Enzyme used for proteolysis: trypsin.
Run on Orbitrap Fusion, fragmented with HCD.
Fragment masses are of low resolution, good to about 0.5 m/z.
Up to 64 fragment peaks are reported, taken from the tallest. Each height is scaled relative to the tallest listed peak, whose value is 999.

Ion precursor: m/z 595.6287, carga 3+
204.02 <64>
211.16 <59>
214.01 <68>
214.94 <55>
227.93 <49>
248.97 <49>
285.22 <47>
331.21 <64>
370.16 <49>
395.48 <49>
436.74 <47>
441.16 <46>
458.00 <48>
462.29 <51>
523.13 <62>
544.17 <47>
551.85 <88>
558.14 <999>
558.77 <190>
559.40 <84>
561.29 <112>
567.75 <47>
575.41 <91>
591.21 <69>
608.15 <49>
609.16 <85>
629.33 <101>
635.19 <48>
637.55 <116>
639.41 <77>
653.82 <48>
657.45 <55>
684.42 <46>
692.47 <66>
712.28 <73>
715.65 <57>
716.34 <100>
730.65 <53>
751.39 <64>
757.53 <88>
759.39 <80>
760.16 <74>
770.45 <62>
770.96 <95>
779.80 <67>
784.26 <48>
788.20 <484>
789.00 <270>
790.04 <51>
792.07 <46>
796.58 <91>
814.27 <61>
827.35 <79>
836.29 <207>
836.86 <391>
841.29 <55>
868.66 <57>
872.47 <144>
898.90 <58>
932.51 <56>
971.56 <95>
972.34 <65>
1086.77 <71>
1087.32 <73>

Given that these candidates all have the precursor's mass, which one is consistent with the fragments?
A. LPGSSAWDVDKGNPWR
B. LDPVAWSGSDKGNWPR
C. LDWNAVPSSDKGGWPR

A, which is LPGSSAWDVDKGNPWR.

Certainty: high
Fragment ions:
211.16	b2
558.14	y15+++
629.33	y5
716.34	y12++
757.53	y6
759.39	y13++
788.20	y14++
814.27	b8
836.86	y15++
872.47	y7
971.56	y8